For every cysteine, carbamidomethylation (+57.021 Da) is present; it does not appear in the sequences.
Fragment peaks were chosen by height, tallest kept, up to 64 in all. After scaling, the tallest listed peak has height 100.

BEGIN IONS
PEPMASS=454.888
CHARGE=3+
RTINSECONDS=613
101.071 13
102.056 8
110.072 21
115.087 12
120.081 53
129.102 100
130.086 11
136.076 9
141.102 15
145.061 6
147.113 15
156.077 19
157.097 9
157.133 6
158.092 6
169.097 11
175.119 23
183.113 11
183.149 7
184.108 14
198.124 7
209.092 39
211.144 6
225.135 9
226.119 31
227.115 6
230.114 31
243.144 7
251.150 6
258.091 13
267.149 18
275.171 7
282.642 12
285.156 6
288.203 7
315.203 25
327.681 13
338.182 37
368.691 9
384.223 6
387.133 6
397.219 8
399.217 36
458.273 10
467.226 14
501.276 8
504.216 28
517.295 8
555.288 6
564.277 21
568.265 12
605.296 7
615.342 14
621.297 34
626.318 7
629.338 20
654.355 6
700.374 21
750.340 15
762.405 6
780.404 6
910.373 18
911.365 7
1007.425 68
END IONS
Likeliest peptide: LNKPCEGPEYR [0.99]
Modifications: only the fixed ones
Chemical formula: C58H91N17O19S
Calculated mass: 1361.6398 Da
Protein: PAS domain-containing protein (CHLRE_08g362100v5, A0A2K3DGM5)
Protein positions: 2546-2556
Species: Chlamydomonas reinhardtii
Precursor neutral mass: 1361.642 Da
Order not shown by the fragments: L1-N2
Assigned peaks:
y8	1007.425
y2	338.182
y5	621.297
y8^2	504.216
y1	175.119
y4	564.277
y7	910.373
y6	750.340
y3	467.226
y9^2	568.265
y4^2	282.642
imm Y	136.076
imm E	102.056
int. PCE	387.133
y1-NH3	158.092

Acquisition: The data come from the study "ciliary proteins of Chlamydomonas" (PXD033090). The sample analysed here came from Chlamydomonas reinhardtii. The study asks how different transition zone proteins control the protein composition of cilia in Chlamydomonas reinhardtii. Cilia were isolated from wild type and three transition zone mutants (tctn1, cep290, nphp4) and profiled by label-free proteomics. Sample details: strain: 21gr (CC-1690, mt+); genotype: wild type; material: cilia. Proteolysis was carried out with trypsin. These are HCD spectra acquired on Q Exactive HF.